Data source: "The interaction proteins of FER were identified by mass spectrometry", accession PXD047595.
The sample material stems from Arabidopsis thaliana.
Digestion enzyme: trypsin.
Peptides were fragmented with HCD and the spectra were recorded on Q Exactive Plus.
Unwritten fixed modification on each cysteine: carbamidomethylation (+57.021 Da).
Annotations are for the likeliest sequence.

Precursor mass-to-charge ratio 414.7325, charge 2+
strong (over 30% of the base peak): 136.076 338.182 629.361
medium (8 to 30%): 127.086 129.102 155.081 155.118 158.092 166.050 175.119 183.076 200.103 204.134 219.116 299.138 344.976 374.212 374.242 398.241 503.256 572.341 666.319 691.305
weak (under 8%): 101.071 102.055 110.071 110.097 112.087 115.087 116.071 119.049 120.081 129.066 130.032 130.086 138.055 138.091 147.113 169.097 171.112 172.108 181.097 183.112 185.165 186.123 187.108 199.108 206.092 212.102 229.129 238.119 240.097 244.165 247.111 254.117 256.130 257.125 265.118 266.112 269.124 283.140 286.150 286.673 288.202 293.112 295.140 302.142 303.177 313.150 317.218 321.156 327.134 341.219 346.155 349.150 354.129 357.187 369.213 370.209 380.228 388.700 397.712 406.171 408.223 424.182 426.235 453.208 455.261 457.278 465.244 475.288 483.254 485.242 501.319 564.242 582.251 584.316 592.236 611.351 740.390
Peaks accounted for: y7 (629.36), b2-NH3 (183.08), y2 (204.13), b2 (200.10), y1-H2O (129.10), y4 (374.24), y6 (572.34), y8-NH3 (740.39), y8-H2O++ (370.21), internal PTGLG (426.24), y1 (147.11), y3 (317.22), y2-H2O (186.12), internal GPT (256.13), y5 (475.29), internal GPT-H2O (238.12), y1-NH3 (130.09), y7-H2O (611.35), a2 (172.11), internal GPTG (313.15), b3-NH3 (240.10), imm. Q (101.07), y6++ (286.67), b3 (257.13), a3 (229.13), internal QGP (283.14), y5-H2O (457.28), internal PTGL (369.21), y2-NH3 (187.11)
Best candidate: AQGPTGLGK
Conf.: 99%
Modified residues: none; Molecular formula: C35H61N11O12; Share of listed intensity explained: 30%; Cleavages seen: 7 of 8; Precursor neutral mass: 827.450 Da; Termini: one end was not made by the enzyme; Order taken from the database: A1-Q2